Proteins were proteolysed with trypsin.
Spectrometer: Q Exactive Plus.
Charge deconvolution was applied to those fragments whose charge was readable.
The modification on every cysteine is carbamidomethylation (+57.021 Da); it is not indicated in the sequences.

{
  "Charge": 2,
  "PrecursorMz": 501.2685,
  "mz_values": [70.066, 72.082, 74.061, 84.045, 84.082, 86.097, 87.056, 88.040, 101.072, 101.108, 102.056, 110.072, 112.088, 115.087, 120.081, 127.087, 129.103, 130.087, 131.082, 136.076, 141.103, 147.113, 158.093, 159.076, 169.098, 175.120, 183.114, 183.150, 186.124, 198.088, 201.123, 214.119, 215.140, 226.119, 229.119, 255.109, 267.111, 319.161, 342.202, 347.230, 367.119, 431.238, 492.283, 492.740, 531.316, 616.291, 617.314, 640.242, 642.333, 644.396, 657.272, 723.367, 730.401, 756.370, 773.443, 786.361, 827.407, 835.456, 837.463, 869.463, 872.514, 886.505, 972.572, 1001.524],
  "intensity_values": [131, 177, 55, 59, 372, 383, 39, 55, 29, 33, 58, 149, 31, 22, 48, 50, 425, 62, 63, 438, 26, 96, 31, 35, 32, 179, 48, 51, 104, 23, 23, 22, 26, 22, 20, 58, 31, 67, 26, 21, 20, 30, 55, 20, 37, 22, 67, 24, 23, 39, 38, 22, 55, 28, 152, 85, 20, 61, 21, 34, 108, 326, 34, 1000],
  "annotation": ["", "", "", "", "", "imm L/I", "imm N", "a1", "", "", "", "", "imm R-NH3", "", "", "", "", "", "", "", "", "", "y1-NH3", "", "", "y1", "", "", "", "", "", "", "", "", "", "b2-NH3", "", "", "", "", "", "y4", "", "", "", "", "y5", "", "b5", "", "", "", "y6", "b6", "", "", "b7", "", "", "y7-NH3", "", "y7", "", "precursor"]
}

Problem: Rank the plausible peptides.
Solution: {"DRLWANAR": "99%"}

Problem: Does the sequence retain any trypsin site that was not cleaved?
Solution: Missed cleavages: 1; C-terminal to R2.